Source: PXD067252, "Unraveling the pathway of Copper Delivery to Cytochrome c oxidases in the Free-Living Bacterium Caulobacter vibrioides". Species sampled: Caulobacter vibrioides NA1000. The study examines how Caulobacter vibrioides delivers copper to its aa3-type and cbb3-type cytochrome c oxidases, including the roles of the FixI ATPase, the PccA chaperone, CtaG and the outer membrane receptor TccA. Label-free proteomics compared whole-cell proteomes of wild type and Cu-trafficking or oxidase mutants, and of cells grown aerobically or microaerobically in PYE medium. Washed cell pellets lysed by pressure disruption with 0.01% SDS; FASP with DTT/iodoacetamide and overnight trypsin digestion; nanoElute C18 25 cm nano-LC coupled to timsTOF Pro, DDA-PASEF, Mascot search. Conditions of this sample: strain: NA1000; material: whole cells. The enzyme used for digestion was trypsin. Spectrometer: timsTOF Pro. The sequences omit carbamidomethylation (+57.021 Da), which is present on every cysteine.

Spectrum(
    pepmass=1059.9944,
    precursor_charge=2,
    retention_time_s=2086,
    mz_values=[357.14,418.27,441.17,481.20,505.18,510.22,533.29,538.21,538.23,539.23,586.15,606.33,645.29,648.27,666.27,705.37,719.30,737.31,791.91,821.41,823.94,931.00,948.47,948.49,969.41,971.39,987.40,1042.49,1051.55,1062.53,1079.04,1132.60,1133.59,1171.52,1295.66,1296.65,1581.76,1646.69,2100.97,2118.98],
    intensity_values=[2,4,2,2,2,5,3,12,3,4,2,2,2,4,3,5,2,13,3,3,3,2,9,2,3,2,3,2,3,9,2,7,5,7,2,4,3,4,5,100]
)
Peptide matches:
  TGSYEQASYAIQDTADTVAK | 0.90
PTMs: none; Theoretical neutral mass: 2117.9753 Da; Mass error: -0.5 ppm; Intensity explained: 73%; Backbone bonds with an ion: 9 of 19; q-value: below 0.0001; Source protein: Uncharacterized protein (CCNA_00655, A0A0H3C5Z0); Protein positions: 616-635; Measured neutral mass: 2117.974 Da; Stretches of unproven order: T1-E5, A10-I11, Q12-D13, T14-A15, T17-K20
Matched peaks:
418.27,y4
510.22,a5
533.29,y5
538.21,b5
648.27,b6-H2O
666.27,b6
705.37,y7
719.30,b7-H2O
737.31,b7
948.47,y9
969.41,b9-H2O
987.40,b9
1132.60,y11
1171.52,b11
1295.66,y12
1581.76,y15
2118.98,p